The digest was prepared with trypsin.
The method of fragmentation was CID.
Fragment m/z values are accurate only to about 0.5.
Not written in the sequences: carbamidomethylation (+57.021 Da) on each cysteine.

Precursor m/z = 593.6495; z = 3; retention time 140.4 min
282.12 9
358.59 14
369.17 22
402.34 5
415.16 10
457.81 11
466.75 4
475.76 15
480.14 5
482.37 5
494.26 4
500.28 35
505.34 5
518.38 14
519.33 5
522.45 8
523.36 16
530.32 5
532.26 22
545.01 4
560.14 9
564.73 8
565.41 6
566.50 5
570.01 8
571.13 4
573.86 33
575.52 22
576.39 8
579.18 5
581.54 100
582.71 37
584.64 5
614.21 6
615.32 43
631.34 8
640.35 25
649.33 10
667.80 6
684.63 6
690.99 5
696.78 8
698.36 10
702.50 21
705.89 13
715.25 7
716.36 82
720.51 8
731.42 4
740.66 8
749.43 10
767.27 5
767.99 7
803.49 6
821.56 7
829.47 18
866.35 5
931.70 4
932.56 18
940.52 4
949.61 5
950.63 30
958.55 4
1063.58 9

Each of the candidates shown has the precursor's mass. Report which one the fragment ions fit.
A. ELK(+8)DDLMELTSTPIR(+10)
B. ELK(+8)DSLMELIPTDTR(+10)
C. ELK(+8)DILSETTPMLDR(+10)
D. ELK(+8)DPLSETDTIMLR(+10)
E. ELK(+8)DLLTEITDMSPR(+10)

Which one? E, ELK(+8)DLLTEITDMSPR(+10).

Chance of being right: 0.99
Ion assignments: 282.12 y2, 369.17 y3, 500.28 y4, 615.32 y5, 716.36 y6, 829.47 y7, 415.16 y7^2+, 958.55 y8, 530.32 y9^2+, 494.26 b4, 720.51 b6, 821.56 b7, 950.63 b8, 475.76 b8^2+, 1063.58 b9, 532.26 b9^2+, 640.35 b11^2+, 705.89 b12^2+, 749.43 b13^2+, 482.37 y4-H2O, 698.36 y6-H2O, 702.50 b6-H2O, 803.49 b7-H2O, 932.56 b8-H2O, 523.36 b9-H2O^2+, 573.86 b10-H2O^2+